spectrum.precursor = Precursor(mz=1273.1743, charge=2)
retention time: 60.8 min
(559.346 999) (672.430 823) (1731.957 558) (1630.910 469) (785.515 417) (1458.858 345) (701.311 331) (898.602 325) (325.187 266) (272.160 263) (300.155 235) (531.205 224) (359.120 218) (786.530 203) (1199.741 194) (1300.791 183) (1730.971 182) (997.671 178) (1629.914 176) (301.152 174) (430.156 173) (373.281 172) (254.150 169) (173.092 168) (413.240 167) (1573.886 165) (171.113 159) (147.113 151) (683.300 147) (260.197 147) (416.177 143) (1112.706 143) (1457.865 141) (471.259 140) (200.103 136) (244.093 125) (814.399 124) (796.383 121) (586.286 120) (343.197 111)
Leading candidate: VATAQDDITGDGTTSN(+0.98)VLIIGELLK (prob. 98%)
Mods: deamidation on N16 | Calculated mass: 2544.3170 Da | Precursor mass error: +6.7 ppm | Share of listed intensity explained: 90% | From protein: T-complex protein 1 subunit zeta (CCT6A, P40227) | Location: 80-104 | Organism: Homo sapiens | Precursor neutral mass: 2544.334 Da | Order not shown by the fragments: V1-A2, G12-T13, G21-E22
Matched peaks: 147.113 is y1; 171.113 is b2; 173.092 is int. AT; 200.103 is int. AQ; 244.093 is int. QD; 254.150 is b3-H2O; 260.197 is y2; 272.160 is b3; 300.155 is int. IGE; 301.152 is int. TAQ; 325.187 is b4-H2O; 343.197 is b4; 359.120 is int. QDD; 373.281 is y3; 413.240 is int. IIGE; 416.177 is int. TAQD; 430.156 is int. AQDD; 471.259 is b5; 559.346 is y5; 586.286 is b6; 672.430 is y6; 683.300 is b7-H2O; 701.311 is b7; 785.515 is y7; 796.383 is b8-H2O; 814.399 is b8; 898.602 is y8; 997.671 is y9; 1112.706 is y10; 1199.741 is y11; 1300.791 is y12; 1458.858 is y14; 1573.886 is y15; 1630.910 is y16; 1731.957 is y17

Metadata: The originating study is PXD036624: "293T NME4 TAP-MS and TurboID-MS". The sample was sourced from Homo sapiens. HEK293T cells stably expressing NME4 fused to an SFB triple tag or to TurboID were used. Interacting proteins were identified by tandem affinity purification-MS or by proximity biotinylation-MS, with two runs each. The protease used was trypsin. The instrument was Q Exactive HF, and the fragmentation method was HCD.